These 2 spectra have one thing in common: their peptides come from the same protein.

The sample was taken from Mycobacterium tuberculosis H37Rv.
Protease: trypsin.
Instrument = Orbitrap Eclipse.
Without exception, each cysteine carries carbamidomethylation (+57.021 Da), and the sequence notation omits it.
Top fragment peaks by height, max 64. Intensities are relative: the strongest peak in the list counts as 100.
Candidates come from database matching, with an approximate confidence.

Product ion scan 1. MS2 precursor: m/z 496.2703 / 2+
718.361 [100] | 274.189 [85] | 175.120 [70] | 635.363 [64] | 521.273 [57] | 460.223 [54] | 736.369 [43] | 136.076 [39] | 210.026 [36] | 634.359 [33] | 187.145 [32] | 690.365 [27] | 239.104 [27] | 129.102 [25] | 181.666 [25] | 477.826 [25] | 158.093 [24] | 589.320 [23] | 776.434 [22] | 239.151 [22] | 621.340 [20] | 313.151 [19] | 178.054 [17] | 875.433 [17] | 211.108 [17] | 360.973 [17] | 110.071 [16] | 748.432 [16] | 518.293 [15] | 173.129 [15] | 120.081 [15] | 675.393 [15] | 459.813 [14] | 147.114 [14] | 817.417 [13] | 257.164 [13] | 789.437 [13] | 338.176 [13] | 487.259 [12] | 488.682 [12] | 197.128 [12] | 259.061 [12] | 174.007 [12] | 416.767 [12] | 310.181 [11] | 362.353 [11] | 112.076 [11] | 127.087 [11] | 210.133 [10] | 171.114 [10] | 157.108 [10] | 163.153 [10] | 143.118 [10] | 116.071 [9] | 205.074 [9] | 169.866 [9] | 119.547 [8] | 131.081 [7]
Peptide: VRDFAEVR
Posterior probability: 95%
Fragment matches: 175.12 (y1); 274.19 (y2); 621.34 (y5); 736.37 (y6); 589.32 (b5); 718.36 (b6); 817.42 (b7); 157.11 (y1-H2O); 158.09 (y1-NH3); 257.16 (y2-NH3); 875.43 (y7-NH3); 239.15 (b2-NH3); 690.37 (a6); 789.44 (a7); 487.26 (parent-H2O²⁺); 120.08 (F immonium)

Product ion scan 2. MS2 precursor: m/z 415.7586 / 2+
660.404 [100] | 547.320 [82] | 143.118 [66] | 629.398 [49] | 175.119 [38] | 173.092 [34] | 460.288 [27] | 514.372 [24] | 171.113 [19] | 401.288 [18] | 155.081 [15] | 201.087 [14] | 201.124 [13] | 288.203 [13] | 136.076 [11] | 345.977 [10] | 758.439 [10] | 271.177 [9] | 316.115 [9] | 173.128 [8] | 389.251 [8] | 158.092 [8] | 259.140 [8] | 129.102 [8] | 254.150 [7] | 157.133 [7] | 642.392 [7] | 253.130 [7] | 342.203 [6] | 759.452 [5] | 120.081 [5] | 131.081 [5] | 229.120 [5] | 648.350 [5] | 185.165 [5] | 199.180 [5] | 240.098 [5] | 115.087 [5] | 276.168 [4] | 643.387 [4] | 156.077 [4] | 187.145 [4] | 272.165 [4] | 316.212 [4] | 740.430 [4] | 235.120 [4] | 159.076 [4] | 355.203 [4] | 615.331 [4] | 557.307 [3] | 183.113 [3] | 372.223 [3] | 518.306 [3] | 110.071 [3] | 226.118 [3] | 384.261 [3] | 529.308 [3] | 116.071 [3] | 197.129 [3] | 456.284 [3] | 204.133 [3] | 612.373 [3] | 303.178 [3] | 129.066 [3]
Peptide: AVLSALTR
Posterior probability: 99%
Fragment matches: 175.12 (y1); 276.17 (y2); 389.25 (y3); 460.29 (y4); 547.32 (y5); 660.40 (y6); 171.11 (b2); 158.09 (y1-NH3); 259.14 (y2-NH3); 372.22 (y3-NH3); 529.31 (y5-H2O); 642.39 (y6-H2O); 143.12 (a2); 131.08 (internal SA-CO); 159.08 (internal SA); 173.13 (internal LS-CO); 183.11 (internal LS-H2O); 201.12 (internal LS)
Probably co-isolated: AEDLLIR, 2+, precursor 415.24. Ions: 201.09 (b2); 288.20 (y2); 316.12 (b3); 401.29 (y3); 514.37 (y4); 629.40 (y5); 758.44 (y6)

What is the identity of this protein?
Holliday junction branch migration complex subunit RuvB (ruvB, P9WGW1).

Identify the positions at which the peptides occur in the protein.
VRDFAEVR (231-238), AVLSALTR (268-275).

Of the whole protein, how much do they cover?
They account for 16 of the protein's 344 residues (5%).